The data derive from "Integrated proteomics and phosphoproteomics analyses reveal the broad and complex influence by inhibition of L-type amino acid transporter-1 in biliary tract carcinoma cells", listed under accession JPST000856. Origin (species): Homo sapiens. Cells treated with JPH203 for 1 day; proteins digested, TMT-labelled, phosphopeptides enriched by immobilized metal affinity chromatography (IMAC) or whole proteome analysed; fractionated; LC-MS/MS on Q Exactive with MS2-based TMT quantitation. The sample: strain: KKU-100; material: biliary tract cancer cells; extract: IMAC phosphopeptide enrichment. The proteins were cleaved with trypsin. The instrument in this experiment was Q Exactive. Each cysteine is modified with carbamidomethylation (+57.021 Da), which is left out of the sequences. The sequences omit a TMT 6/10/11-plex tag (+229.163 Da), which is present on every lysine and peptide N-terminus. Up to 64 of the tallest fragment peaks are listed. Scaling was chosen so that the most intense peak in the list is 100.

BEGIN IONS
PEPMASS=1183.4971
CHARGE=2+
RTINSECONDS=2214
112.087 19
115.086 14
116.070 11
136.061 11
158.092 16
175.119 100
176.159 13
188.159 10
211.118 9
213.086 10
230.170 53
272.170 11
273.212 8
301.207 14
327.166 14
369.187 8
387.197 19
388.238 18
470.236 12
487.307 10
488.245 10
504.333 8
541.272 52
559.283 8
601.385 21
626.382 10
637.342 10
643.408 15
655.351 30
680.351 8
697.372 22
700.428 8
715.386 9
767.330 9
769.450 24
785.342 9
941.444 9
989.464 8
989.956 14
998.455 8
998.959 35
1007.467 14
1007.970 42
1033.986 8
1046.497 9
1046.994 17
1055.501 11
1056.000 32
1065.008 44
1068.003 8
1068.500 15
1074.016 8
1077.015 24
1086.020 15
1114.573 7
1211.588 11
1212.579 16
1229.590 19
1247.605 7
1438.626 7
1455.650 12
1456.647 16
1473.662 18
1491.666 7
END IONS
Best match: ASVRGSS[+79.9663]EEDEDART[+79.9663]PDR
Estimated probability: 0.60
Other contenders: ASVRGS[+79.9663]SEEDEDART[+79.9663]PDR (prob. 0.40)
The fragments leave the site open.
Source protein: LEM domain-containing protein 2 (LEMD2, Q8NC56)
Residues: 133-150
Measured neutral mass: 2364.980 Da
Explained peaks, taking the likeliest candidate: 175.119 = y1, 387.197 = y3, 301.207 = b1, 388.238 = b2, 487.307 = b3, 643.408 = b4, 700.428 = b5, 158.092 = y1-NH3, 369.187 = y3-H2O, 470.236 = y4-H3PO4, 697.372 = y6-H3PO4, 941.444 = y8-H3PO4, 626.382 = b4-NH3, 769.450 = b6-H2O, 1114.573 = b9-H3PO4, 1229.590 = b10-H3PO4, 1473.662 = b12-H3PO4, 273.212 = a1, 112.087 = R-NH3 immonium, 230.170 = intact tag